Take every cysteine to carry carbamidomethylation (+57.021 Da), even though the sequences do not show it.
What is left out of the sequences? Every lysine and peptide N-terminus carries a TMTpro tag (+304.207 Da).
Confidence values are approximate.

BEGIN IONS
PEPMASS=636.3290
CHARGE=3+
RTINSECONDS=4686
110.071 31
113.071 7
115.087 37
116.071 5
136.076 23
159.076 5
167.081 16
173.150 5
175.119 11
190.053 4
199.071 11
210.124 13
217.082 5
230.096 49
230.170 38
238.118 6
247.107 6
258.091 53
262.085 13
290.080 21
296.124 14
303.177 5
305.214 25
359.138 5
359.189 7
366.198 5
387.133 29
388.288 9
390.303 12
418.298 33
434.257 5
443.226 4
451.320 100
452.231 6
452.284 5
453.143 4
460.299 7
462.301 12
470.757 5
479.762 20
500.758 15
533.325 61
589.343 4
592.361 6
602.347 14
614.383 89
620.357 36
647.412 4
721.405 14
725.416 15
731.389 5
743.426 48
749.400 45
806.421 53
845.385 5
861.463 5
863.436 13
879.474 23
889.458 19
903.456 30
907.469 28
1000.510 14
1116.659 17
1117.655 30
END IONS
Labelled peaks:
y1+: 451.320
y2+: 614.383
b2+: 533.325
b5+: 806.421
internal PC: 258.091
internal PC-CO: 230.096
y3+: 743.426
b4+: 749.400
b3+: 620.357
b1+: 418.298
y4+: 903.456
internal PCE: 387.133
b6+: 907.469
intact tag: 305.214
a6+: 879.474
Imm-Y: 136.076
internal CE: 290.080
b6-H2O+: 889.458
y5++: 500.758
y3-H2O+: 725.416
b3-H2O+: 602.347
y5+: 1000.510
a4+: 721.405
internal CE-CO: 262.085
a1+: 390.303
internal SE-H2O: 199.071
y4++: 452.231
a3+: 592.361
internal TPC: 359.138
b4-H2O+: 731.389
internal GT: 159.076
internal SE: 217.082
internal CEY: 453.143
y4-H2O++: 443.226
Plausible peptides:
  LDSEGTPCEYK 0.99
PTMs: only the fixed ones
Calculated mass: 1905.9639 Da
Share of listed intensity explained: 72%
From protein: Signal-induced proliferation-associated 1-like protein 2 (SIPA1L2, Q9P2F8)
Residues: 1047-1057
Protein's organism: Homo sapiens
Neutral mass: 1905.965 Da

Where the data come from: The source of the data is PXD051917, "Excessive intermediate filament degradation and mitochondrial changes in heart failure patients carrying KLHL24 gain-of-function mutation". Taxonomy: Homo sapiens. The digest was prepared with trypsin. Instrument: Orbitrap Exploris 480 (fragmentation by HCD).